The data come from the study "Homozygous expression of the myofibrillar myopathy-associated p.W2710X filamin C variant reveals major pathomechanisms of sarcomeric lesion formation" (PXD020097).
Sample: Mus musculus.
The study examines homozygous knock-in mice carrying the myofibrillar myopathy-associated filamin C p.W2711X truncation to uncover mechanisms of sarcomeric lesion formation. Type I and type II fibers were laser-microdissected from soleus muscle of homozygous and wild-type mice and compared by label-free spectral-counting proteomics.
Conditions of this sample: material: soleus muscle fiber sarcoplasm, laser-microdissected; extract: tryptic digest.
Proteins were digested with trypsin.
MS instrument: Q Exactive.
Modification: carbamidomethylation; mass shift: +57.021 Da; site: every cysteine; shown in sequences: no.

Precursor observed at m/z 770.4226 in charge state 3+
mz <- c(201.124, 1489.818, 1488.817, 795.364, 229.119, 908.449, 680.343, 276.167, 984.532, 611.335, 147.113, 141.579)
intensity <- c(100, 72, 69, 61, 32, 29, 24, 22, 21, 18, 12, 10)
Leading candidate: DILATLGHPLVTGLLDQFETR, 90%
Mods: none
Intensity explained: 91%
Cleavages seen: 7 of 20
Source protein: Obscurin (Obscn, A2AAJ9)
Taxon: Mus musculus
Interpreted peaks: a(2) = 201.124, b(2) = 229.119, y(2) = 276.167, y(5) = 680.343, y(6) = 795.364, y(7) = 908.449, y(18)++ = 984.532, y(13) = 1488.817, y(13) iso1 = 1489.818